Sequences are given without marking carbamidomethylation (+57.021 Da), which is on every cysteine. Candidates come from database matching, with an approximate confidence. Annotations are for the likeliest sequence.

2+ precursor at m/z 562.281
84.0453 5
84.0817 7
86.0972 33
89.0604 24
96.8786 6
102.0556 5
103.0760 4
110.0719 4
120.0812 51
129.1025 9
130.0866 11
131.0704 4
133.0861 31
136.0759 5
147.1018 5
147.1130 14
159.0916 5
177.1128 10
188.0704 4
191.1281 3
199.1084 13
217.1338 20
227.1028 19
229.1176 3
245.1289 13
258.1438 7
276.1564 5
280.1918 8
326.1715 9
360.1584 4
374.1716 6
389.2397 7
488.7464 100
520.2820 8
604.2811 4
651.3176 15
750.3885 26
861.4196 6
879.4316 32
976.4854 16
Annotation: 84.0453: E-H2O immonium; 84.0817: K-NH3 immonium; 86.0972: L/I immonium; 102.0556: E immonium; 120.0812: F immonium; 129.1025: y1-H2O+; 130.0866: y1-NH3+; 147.1130: y1+; 199.1084: int. PE-CO; 217.1338: a2+; 227.1028: int. PE; 229.1176: int. EV; 245.1289: b2+; 258.1438: y2-H2O+; 276.1564: y2+; 326.1715: int. PEV; 360.1584: int. EVM; 374.1716: b3+; 389.2397: y3+; 488.7464: y8++; 520.2820: y4+; 604.2811: b5+; 651.3176: y5+; 750.3885: y6+; 861.4196: y7-H2O+; 879.4316: y7+; 976.4854: y8+
Peptide call: FPEVMMLEK
Conf.: firm
Formula: C51H82N10O14S2; Monoisotopic mass: 1122.5453 Da; Share of listed intensity explained: 80%; Cleavages seen: 8 of 8; From protein: Low-affinity Fe(2+) transport protein (FET4, P40988); Position in protein: 544-552; Organism: Saccharomyces cerevisiae; Order taken from the database: none

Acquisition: The sample derives from Saccharomyces cerevisiae. Recorded for this sample: treatment: anti-FLAG pull-down (bait Xrn1-FLAG); extract: SDS-PAGE in-gel tryptic digest. The enzyme used for digestion was trypsin. Tandem mass spectra were obtained on Q Exactive by means of HCD fragmentation.